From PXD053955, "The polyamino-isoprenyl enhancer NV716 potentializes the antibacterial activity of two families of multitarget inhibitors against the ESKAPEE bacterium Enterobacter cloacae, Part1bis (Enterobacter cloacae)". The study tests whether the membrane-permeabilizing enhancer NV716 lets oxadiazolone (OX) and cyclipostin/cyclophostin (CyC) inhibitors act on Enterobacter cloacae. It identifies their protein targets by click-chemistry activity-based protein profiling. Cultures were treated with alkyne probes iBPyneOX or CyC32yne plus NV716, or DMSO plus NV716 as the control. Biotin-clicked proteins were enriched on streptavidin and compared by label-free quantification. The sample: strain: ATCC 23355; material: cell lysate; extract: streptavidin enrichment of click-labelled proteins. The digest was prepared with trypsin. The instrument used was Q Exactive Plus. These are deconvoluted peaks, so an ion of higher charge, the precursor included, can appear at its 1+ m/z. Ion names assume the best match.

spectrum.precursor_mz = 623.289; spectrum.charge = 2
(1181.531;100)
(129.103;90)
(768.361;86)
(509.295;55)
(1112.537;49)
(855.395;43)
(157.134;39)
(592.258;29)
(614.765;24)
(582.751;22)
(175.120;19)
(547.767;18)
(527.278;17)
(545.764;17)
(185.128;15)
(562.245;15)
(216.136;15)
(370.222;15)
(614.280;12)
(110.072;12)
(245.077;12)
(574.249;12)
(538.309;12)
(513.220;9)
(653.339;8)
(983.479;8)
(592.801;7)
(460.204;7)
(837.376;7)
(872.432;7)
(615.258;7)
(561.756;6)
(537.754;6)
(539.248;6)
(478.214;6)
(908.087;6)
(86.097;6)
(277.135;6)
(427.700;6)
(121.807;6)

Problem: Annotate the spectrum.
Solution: {"245.077": "y2-H2O", "370.222": "b3", "460.204": "y4-H2O", "478.214": "y4", "538.309": "b5", "547.767": "b10-H2O++", "614.280": "p-H2O++", "614.765": "p-NH3++", "653.339": "b6", "768.361": "b7", "837.376": "b8-H2O", "855.395": "b8", "983.479": "b9", "1112.537": "b10"}

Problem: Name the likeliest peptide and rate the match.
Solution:
#1 RVNPADDSKED [99%]

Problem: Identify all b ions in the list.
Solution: b3, b5, b6, b7, b8, b9 and b10.

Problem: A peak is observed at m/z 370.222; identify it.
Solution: The m/z 370.222 peak is b3, meaning the first 3 residues (RVN), charge 1+.